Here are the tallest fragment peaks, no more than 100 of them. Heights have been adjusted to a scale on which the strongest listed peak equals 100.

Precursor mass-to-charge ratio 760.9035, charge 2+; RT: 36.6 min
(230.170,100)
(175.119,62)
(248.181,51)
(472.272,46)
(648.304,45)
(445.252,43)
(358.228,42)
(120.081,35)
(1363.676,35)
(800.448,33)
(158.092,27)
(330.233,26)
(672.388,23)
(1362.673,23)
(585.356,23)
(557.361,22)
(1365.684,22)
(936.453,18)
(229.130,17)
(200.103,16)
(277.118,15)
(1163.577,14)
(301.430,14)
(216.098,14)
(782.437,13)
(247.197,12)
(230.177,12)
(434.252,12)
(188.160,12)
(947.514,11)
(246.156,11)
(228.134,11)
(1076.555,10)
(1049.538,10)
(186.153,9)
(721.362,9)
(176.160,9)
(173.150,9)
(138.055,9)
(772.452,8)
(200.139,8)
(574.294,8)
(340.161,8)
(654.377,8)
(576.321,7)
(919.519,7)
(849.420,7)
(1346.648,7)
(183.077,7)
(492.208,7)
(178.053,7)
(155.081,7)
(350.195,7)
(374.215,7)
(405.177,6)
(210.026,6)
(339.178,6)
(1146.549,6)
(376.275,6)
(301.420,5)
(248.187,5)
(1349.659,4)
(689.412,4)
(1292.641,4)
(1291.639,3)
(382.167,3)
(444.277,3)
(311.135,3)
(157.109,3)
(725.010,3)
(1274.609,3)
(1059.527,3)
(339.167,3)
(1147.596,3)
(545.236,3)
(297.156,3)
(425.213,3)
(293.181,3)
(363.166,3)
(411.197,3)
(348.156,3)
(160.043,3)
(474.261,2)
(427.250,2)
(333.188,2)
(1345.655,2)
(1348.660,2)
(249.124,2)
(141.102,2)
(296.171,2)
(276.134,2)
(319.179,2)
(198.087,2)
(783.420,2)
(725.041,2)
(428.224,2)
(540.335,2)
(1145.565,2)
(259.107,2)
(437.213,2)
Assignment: (+229.16)-QNLSQFEAQAR [very high]
Error: -1.4 ppm
Bond coverage: 10 of 10
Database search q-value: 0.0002
From protein: Cleavage and polyadenylation specificity factor subunit 7 (Cpsf7, Q8BTV2)
Measured neutral mass: 1519.792 Da
Interpreted peaks: immonium F (120.081), y1-H2O (157.109), y1-NH3 (158.092), y1 (175.119), internal SQ-H2O (198.087), internal AQ (200.103), internal NL-CO (200.139), internal SQ (216.098), internal NL (228.134), y2-NH3 (229.130), cleaved tag (230.170), y2 (246.156), internal FE-CO (249.124), internal FE-H2O (259.107), internal QF (276.134), internal FE (277.118), a1 (330.233), internal FEA (348.156), b1 (358.228), internal SQF (363.166), y3 (374.215), internal QFE (405.177), y7++ (425.213), y4-NH3 (428.224), a2 (444.277), y4 (445.252), b2 (472.272), internal SQFE (492.208), a3 (557.361), y5 (574.294), b3 (585.356), b4-H2O (654.377), b4 (672.388), y6 (721.362), a5 (772.452), b5-H2O (782.437), b5-NH3 (783.420), b5 (800.448), y7 (849.420), a6 (919.519), y8 (936.453), b6 (947.514), y9 (1049.538), b7-NH3 (1059.527), b7 (1076.555), y10-H2O (1145.565), y10-NH3 (1146.549), b8 (1147.596), y10 (1163.577)

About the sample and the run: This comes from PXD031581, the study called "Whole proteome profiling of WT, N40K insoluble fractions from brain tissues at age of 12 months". Origin (species): Mus musculus. Recorded for this sample: run type: fraction series; material: hippocampus; time: 12 months of age; extract: RIPA-insoluble fraction (8 M urea, 2% SDS); tmt mix: wild type and N40K transgenic; fraction: 36. Protein digestion was performed with trypsin. MS instrument: Q Exactive HF | fragmentation: HCD.